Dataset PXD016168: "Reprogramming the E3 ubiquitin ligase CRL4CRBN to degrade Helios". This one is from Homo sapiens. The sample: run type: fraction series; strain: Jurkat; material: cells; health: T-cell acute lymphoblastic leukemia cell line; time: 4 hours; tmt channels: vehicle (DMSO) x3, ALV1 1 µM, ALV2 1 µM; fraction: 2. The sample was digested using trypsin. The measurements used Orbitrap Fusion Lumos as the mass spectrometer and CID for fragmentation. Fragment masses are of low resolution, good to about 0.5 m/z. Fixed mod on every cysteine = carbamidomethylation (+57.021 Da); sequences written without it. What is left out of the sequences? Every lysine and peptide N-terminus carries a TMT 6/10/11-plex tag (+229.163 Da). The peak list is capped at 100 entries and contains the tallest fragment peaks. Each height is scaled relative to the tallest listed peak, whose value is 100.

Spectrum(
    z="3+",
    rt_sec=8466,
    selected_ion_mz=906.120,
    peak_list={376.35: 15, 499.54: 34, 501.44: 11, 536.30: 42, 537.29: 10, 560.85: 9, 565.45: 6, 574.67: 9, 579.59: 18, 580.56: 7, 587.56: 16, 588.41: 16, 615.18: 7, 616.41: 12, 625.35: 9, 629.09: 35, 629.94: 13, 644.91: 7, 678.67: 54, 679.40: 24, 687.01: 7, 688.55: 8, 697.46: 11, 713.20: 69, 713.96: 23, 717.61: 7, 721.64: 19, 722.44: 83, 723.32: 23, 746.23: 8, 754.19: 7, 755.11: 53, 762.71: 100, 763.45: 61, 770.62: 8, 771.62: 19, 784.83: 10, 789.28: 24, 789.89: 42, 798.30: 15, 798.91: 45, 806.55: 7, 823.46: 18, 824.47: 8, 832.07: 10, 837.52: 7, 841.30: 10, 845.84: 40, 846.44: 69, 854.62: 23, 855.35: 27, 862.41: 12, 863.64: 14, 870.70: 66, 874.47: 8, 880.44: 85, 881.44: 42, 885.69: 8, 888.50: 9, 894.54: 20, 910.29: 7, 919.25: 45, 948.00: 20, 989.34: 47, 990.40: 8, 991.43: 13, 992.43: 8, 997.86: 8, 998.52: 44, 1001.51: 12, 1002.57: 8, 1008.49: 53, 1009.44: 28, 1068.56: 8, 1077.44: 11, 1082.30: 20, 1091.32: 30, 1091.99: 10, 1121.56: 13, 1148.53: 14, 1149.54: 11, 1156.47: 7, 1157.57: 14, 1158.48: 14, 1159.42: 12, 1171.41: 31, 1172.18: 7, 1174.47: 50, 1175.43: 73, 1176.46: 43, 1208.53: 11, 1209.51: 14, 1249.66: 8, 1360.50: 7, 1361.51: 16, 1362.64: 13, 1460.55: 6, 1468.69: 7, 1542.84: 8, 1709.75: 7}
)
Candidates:
- ATHVTDFFTGSDSIQGTWCK - confident, 99%
Modified residues: only the fixed ones | Monoisotopic mass: 2715.3368 Da | Matched intensity: 37% | Protein match: Mediator of RNA polymerase II transcription subunit 23 (MED23, Q9ULK4) | Taxon: Homo sapiens | Residues the ladder does not order: A1-T5, D6-F7, G10-D12
Ions assigned: 376.35 is y1, 501.44 is b7^2, 536.30 is y2, 537.29 is y2 M+1, 625.35 is b9^2, 644.91 is b10-18^2, 688.55 is b11-18^2, 722.44 is y3, 723.32 is y3 M+1, 755.11 is b12^2, 784.83 is y12^2, 798.30 is b13^2, 823.46 is y4, 824.47 is y4 M+1, 855.35 is b14^2, 862.41 is y5-18, 880.44 is y5, 881.44 is y5 M+1, 919.25 is b15^2, 989.34 is y15^2, 991.43 is y6-17, 992.43 is y6-17 M+1, 997.86 is b17^2, 1001.51 is b7, 1002.57 is b7 M+1, 1008.49 is y6, 1009.44 is y6 M+1, 1091.32 is b18^2, 1121.56 is y7, 1148.53 is b8, 1149.54 is b8 M+1, 1171.41 is b19^2, 1208.53 is y8 or y19^2, 1249.66 is b9